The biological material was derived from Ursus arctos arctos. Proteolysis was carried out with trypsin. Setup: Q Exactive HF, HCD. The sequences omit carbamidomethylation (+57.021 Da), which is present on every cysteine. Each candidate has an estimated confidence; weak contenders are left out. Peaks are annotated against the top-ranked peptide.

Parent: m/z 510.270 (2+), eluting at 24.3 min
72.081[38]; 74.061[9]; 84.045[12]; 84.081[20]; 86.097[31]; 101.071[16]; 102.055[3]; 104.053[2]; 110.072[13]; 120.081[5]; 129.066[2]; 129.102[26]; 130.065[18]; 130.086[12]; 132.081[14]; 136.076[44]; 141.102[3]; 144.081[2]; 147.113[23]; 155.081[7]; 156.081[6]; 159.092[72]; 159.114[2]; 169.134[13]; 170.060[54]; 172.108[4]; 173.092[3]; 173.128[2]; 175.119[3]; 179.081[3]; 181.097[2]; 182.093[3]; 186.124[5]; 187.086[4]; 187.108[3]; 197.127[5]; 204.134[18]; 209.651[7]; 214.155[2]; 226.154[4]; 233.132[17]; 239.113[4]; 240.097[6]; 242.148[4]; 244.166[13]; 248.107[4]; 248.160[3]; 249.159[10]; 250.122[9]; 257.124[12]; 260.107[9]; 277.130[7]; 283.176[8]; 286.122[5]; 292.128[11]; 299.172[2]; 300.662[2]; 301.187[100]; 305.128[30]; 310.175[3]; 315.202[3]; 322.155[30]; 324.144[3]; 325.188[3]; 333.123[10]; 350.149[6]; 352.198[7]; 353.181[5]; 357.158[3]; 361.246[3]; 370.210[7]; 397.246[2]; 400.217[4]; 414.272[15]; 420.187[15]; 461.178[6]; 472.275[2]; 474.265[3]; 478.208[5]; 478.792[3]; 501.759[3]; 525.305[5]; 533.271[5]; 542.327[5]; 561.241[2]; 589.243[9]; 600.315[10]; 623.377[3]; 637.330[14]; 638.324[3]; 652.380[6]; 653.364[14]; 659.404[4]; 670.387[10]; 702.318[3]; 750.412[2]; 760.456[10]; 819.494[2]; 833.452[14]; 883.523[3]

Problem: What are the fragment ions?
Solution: {"y1 +K": 147.113, "y2 +G": 204.134, "y3 +P": 301.187, "y4 +L": 414.272, "y5 +Q": 542.327, "y6 +Q": 670.387, "y7 +Y": 833.452, "b2 +WY": 350.149, "b3 +Q": 478.208, "y1-H2O": 129.102, "y1-NH3": 130.086, "y2-H2O": 186.124, "y2-NH3": 187.108, "y3-H2O": 283.176, "y4-NH3": 397.246, "y5-NH3": 525.305, "y6-NH3": 653.364, "b3-NH3": 461.178, "b4-NH3": 589.243, "b5-NH3": 702.318, "a2": 322.155, "parent-NH3++": 501.759, "PG internal": 155.081, "QL-CO internal": 214.155, "QL internal": 242.148, "QQ internal": 257.124, "YQ internal": 292.128, "QQL internal": 370.210, "YQQ internal": 420.187, "YQQL internal": 533.271, "immonium Q-NH3": 84.045, "immonium K-NH3": 84.081, "immonium L/I": 86.097, "immonium Q": 101.071, "immonium Y": 136.076, "immonium W": 159.092}

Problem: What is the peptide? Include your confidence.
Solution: WYQQLPGK
P(correct): 0.99

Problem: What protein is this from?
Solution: Ig-like domain-containing protein (A0A452QHI1, Ursus americanus), residues 55 to 62 (not unique: other genes encoding it, 2).

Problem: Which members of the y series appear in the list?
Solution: y1, y2, y3, y4, y5, y6 and y7.

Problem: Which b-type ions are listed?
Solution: b2 and b3.

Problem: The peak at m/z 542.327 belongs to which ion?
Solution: The peak at m/z 542.327 is the ion y5, which here means the last 5 residues (QLPGK), charge 1+.